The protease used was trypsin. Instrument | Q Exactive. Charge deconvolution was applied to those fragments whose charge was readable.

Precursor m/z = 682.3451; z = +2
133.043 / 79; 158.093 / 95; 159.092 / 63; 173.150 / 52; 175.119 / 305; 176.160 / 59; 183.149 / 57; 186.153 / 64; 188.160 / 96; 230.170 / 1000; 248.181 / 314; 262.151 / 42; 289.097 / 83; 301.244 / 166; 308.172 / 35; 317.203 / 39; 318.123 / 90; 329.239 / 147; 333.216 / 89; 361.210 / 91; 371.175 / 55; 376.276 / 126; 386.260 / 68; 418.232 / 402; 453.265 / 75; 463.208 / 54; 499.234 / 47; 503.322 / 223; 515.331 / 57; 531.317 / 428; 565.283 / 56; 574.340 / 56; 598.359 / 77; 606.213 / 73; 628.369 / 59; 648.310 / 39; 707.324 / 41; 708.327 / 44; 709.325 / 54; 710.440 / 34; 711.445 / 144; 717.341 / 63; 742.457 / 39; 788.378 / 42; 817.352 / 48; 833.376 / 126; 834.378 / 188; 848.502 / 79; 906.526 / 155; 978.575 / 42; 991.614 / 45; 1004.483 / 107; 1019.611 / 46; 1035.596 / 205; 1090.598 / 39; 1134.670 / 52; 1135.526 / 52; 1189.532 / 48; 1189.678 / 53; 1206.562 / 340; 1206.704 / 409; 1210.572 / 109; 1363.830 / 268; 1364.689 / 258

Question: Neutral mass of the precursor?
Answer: The calculation (m/z − 1.00728) × 2 returns 1362.676 Da.

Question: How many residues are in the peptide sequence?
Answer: It has 10 residues.

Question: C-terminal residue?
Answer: Arginine [R].

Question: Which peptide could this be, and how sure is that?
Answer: {"(+229.16)-MGIPIC(+57.02)GAC(+57.02)R": 0.99}

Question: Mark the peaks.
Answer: C(cam) immonium = 133.043; y1-NH3 = 158.093; y1 = 175.119; whole tag = 230.170; internal C(+57.02)GA = 289.097; y2-NH3 = 318.123; a1 = 333.216; b1 = 361.210; internal PIC(+57.02) = 371.175; b2 = 418.232; y4 = 463.208; internal PIC(+57.02)GA = 499.234; a3 = 503.322; b3 = 531.317; y5-NH3 = 606.213; b4 = 628.369; y7 = 833.376

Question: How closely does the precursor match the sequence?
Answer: A theoretical m/z of 682.3459 puts the error at -1.2 ppm.

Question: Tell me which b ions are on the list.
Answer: b1, b2, b3 and b4.